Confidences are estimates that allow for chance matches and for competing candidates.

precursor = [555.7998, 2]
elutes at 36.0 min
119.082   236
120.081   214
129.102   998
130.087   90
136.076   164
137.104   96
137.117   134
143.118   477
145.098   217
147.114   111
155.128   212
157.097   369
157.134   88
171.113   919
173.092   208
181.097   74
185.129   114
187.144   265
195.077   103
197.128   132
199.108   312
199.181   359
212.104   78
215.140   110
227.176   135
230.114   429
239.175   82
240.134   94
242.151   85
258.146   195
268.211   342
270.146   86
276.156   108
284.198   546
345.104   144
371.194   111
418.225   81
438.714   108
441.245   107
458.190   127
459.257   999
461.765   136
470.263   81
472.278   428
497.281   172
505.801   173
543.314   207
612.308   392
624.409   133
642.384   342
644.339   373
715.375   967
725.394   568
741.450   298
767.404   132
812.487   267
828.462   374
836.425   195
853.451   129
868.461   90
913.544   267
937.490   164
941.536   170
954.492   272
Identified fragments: 129.102 is a2; 137.117 is y1-H2O; 155.128 is y1; 157.097 is b2; 240.134 is b3-H2O; 258.146 is b3; 268.211 is y2; 345.104 is DND internal; 418.225 is y7-H2O^2; 458.190 is IDND internal; 497.281 is y4; 612.308 is y5; 725.394 is y6; 836.425 is y7-NH3; 853.451 is y7; 954.492 is y8
Sequence: GVTQIDNDLK[+8.0142]
Estimated probability: 0.99
Modified residues: a heavy SILAC label on K10
Molecular formula: C40[13C]6H79N11[15N]2O18
Share of listed intensity explained: 27%
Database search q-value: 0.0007
Precursor neutral mass: 1109.585 Da
Residues the ladder does not order: G1-V2, N7-D8

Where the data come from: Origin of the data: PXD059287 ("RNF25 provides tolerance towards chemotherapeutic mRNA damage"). organism=Homo sapiens. Sample details: strain: HAP1; material: cells; dose: 5 µM; time: 4 hours; extract: diGly (ubiquitin remnant) peptide enrichment. The digest was prepared with trypsin. The spectra come from Q Exactive Plus, and fragmentation was by HCD.